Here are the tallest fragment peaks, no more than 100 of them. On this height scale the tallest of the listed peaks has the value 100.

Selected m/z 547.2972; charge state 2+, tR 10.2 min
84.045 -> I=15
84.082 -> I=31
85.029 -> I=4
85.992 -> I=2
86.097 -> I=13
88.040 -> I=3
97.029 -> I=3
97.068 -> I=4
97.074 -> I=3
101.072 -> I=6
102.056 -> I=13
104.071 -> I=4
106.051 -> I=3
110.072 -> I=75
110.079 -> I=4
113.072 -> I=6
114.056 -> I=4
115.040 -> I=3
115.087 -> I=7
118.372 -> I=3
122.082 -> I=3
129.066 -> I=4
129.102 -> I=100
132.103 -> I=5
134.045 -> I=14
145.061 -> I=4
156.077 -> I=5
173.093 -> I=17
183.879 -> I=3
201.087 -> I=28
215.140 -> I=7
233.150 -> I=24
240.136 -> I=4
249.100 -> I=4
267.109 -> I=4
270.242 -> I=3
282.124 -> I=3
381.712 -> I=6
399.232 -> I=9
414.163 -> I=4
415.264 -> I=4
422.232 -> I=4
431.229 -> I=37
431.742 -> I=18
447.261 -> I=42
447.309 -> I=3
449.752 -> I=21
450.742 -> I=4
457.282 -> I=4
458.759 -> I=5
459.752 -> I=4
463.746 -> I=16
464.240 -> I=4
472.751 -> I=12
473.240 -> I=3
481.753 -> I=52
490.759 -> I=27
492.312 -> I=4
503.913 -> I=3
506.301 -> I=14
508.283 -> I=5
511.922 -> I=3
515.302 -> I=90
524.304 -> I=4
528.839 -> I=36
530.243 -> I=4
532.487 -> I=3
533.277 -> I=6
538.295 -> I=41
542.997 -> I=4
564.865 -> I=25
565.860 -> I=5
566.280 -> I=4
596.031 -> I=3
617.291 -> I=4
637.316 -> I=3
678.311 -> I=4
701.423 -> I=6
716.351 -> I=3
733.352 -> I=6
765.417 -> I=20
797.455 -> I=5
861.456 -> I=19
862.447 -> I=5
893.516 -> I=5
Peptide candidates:
1. AEKKEM[Oxidation]KTI (prob. 90%)
Modifications: oxidation on M6; Chemical formula: C46H84N12O16S; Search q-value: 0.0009; Source protein: Actin-related protein 2/3 complex subunit 2 (ARPC2, O15144); Species: Homo sapiens; Precursor neutral mass: 1092.580 Da
What each peak is:
imm E-H2O: 84.045
imm K-NH3: 84.082
imm L/I: 86.097
imm E: 102.056
y_1: 132.103
a_2: 173.093
b_2: 201.087
y_2-H2O: 215.140
y_2: 233.150
y_7-CH4SO^2: 415.264
b_7^2: 431.229
y_7^2: 447.261
b_4: 457.282
b_8-H2O^2: 472.751
b_8-NH3^2: 473.240
b_8^2: 481.753
y_4: 508.283
precursor-CH4SO^2: 515.302
internal KKEM[Oxidation]: 533.277
precursor-H2O^2: 538.295
y_5: 637.316
y_6-CH4SO: 701.423
b_6: 733.352
y_6: 765.417
b_7-CH4SO: 797.455
b_7: 861.456
y_7: 893.516

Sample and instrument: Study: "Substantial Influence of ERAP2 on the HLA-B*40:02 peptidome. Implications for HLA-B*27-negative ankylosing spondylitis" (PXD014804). Species sampled: Homo sapiens. Sample details: strain: HMy2.C1R transfected with HLA-B*40:02; material: B lymphoblastoid cells; extract: HLA class I-bound peptides (W6/32 immunoaffinity, acid elution). Was there a digestion step? No, the peptides were measured without protease treatment. Fragmentation: HCD; instrument: Q Exactive.